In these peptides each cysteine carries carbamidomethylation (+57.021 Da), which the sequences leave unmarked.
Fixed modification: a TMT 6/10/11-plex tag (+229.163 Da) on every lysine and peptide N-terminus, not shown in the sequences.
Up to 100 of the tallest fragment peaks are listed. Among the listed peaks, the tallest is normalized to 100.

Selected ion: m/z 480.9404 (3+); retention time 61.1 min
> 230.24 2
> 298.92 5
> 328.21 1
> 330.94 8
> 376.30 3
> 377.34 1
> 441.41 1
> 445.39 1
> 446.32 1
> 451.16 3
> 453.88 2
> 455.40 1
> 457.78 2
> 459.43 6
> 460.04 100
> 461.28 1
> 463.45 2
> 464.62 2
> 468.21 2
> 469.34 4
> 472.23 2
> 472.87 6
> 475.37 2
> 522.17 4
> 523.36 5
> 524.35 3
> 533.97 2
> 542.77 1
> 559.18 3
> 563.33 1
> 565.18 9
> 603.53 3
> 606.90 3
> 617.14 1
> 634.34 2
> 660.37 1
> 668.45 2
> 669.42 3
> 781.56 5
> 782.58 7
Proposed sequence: YAGFIHM[Oxidation]K
Reliability: 95%
Chemical formula: C62[13C]8H107N13[15N]2O15S
Calculated monoisotopic mass: 1439.8001 Da
Bonds covered: 4 of 7
Protein's organism: Homo sapiens
Precursor neutral mass: 1439.799 Da
Peak annotations:
  460.04 b6++
  330.94 y3++
  781.56 b5
  523.36 y2
  376.30 y1
  668.45 b4

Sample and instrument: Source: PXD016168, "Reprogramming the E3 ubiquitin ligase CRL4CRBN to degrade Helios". Source species: Homo sapiens. Conditions of this sample: run type: fraction series; strain: Jurkat; material: cells; health: T-cell acute lymphoblastic leukemia cell line; time: 4 hours; tmt channels: vehicle (DMSO) x3, ALV1 1 µM, ALV2 1 µM; fraction: 21. The digest was prepared with trypsin. How were the spectra acquired? On Orbitrap Fusion Lumos, using CID. Fragment tolerance: 0.5 m/z.